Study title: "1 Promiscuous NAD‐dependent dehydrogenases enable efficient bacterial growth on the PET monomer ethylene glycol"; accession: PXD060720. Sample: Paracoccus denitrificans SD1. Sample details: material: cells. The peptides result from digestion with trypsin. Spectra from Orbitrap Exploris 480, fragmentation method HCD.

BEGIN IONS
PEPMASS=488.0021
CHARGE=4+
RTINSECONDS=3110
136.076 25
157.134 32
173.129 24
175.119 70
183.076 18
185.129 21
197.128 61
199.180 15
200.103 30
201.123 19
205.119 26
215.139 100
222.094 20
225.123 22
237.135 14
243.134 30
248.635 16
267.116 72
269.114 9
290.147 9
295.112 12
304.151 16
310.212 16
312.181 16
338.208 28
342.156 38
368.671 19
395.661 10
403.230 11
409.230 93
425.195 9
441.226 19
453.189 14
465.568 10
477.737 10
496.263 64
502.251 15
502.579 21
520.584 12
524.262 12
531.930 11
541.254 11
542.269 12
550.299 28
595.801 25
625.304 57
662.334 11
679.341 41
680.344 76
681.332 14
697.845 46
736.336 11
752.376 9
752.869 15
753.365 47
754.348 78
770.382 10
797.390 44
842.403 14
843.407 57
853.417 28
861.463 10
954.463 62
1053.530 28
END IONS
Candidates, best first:
#1 ELIAQGFHVTVEESPHR - 0.99
Formula: C86H133N25O27
Theoretical neutral mass: 1947.9803 Da
Error: -0.5 ppm
Share of listed intensity explained: 64%
Backbone bonds with an ion: 13 of 16
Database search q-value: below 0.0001
From protein: Saccharopine dehydrogenase [NAD(+), L-lysine-forming] (Pden_2709, A1B5J9)
Protein positions: 26-42
Organism: Paracoccus denitrificans
Residues the ladder does not order: E1-L2, A4-Q5, G6-F7
Annotation: 175.119 -> y1 +R, 312.181 -> y2 +H, 409.230 -> y3 +P, 205.119 -> y3++, 496.263 -> y4 +S, 248.635 -> y4++, 625.304 -> y5 +E, 754.348 -> y6 +E, 853.417 -> y7 +V, 954.463 -> y8 +T, 477.737 -> y8++, 1053.530 -> y9 +V, 595.801 -> y10++ +H, 697.845 -> y12++ +GF, 465.568 -> y12+++, 797.390 -> y14++ +AQ, 531.930 -> y14+++, 243.134 -> b2 +EL, 304.151 -> y5-H2O++, 736.336 -> y6-H2O, 368.671 -> y6-H2O++, 752.869 -> y13-H2O++, 753.365 -> y13-NH3++, 225.123 -> b2-H2O, 338.208 -> b3-H2O, 215.139 -> a2, 157.134 -> int(IA-CO), 173.129 -> int(VT-CO), 185.129 -> int(IA), 200.103 -> int(AQ), 201.123 -> int(VT), 237.135 -> int(HV), 342.156 -> int(GFH), 441.226 -> int(GFHV)
Probably co-isolated: MYEFLDR/2 at m/z 487.23, with 290.147 -> y2, 295.112 -> b2, 403.230 -> y3, 550.299 -> y4, 679.341 -> y5, 842.403 -> y6